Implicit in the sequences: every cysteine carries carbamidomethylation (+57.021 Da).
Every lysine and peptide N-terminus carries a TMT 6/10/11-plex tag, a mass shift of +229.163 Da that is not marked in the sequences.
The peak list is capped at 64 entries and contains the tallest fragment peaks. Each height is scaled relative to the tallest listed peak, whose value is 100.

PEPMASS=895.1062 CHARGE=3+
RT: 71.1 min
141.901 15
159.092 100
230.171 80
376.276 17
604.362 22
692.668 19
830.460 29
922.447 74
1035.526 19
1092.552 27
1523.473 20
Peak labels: y1+ +K = 376.276, y3+ +NN = 604.362, y5+ +PE = 830.460, b7+ = 922.447, b8+ +L = 1035.526, b9+ +G = 1092.552, imm(W) = 159.092, whole tag = 230.171
Top candidate: FGGSETNLGTWGSWSGPENNK
Probability correct: 90%
Alternatives: nothing close
Theoretical neutral mass: 2682.3080 Da
Precursor mass error: -4.2 ppm
Explained intensity: 87%
Cleavages seen: 6 of 20
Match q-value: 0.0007
Order not shown by the fragments: F1-N7, T10-G16, P17-E18

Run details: The sample was obtained from Danio rerio. Recorded for this sample: material: liver; time: 21 days exposure. The protease used was trypsin. Note that the instrument was Q Exactive.